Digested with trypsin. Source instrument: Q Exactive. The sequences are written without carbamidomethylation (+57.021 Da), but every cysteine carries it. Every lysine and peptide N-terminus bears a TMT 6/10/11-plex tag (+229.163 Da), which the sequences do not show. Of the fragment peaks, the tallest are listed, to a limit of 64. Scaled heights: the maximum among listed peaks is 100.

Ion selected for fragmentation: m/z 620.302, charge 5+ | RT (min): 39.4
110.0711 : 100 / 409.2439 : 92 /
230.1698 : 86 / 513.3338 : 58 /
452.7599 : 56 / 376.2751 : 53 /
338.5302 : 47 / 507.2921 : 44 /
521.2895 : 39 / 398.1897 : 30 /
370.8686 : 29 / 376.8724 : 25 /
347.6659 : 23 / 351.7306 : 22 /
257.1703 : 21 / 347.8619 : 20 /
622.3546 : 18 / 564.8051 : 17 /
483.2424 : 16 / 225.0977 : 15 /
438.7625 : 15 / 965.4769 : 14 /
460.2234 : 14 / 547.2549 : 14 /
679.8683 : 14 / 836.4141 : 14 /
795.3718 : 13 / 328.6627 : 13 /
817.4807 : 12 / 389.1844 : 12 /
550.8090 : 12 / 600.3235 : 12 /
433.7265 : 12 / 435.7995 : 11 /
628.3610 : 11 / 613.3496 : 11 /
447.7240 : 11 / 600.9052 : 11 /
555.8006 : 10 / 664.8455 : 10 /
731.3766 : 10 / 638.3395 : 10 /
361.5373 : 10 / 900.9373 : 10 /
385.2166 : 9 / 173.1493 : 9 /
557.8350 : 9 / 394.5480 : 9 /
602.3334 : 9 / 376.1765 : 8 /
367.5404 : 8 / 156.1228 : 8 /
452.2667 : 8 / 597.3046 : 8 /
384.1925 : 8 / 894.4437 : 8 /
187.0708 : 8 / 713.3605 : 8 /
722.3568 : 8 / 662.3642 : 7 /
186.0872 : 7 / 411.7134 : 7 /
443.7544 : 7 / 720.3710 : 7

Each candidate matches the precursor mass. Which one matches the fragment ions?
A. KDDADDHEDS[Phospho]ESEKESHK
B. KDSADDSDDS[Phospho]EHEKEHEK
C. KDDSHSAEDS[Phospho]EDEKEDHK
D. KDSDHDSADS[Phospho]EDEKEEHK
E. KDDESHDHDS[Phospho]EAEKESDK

C: KDDSHSAEDS[Phospho]EDEKEDHK. b and y ion matches: 6 for A, 2 for B, 18 for C, 7 for D and 4 for E.

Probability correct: 0.99
What each peak is: imm(H) 110.07; b3^2+ 409.24; cleaved tag 230.17; y2 513.33; b4^2+ 452.76; y1 376.28; b5^2+ 521.29; b6^3+ 376.87; b2^2+ 351.73; y2^2+ 257.17; b5^3+ 347.86; y6^2+ 622.35; b6^2+ 564.81; int SH 225.10; y7^2+ 679.87; y10-H3PO4^2+ 836.41; b3 817.48; b7^2+ 600.32; y3 628.36; y6-H2O^2+ 613.35; b6-H2O^2+ 555.80; b8^2+ 664.85; int EDEK 731.38; y11-H3PO4^2+ 900.94; y5^2+ 557.84; int DEK 602.33; b9^2+ 722.36; b4-H2O^2+ 443.75